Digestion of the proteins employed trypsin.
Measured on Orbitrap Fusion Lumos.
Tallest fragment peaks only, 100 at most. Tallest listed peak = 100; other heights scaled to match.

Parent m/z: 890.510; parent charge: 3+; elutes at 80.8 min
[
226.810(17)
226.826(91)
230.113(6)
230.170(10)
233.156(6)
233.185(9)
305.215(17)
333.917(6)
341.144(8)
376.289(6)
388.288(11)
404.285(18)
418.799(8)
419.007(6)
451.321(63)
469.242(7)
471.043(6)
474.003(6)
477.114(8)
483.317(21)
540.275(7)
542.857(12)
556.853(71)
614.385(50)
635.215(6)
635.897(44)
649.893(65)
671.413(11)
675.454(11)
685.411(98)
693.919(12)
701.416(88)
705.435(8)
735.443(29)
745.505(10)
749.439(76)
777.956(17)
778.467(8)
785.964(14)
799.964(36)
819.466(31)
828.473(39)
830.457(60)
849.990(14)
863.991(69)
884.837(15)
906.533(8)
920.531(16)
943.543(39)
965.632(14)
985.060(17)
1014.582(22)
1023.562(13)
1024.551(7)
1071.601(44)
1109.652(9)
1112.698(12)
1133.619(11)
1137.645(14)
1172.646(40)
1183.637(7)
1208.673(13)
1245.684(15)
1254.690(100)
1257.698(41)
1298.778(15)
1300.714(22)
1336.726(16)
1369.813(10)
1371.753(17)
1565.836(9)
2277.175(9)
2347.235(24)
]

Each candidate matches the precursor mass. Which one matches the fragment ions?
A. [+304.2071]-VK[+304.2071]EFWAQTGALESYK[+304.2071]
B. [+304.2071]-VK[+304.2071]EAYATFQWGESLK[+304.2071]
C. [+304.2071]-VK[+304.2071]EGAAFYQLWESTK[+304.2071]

The peptide is [+304.2071]-VK[+304.2071]EFWAQTGALESYK[+304.2071] (A).

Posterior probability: 0.99
Assignments: y1+ at 451.321; y2+ at 614.385; y3+ at 701.416; y4+ at 830.457; y5+ at 943.543; y6+ at 1014.582; y7+ at 1071.601; y8+ at 1172.646; y9+ at 1300.714; y10+ at 1371.753; y14++ at 1133.619; b1+ at 404.285; b2++ at 418.799; b3+ at 965.632; b3++ at 483.317; b4+ at 1112.698; b4++ at 556.853; b5+ at 1298.778; b5++ at 649.893; b6+ at 1369.813; b6++ at 685.411; b7++ at 749.439; b8++ at 799.964; b9++ at 828.473; b10++ at 863.991; b11++ at 920.531; b12++ at 985.060; b9-H2O++ at 819.466; a1+ at 376.289; precursor-NH3+++ at 884.837; QT internal at 230.113; tag ion at 305.215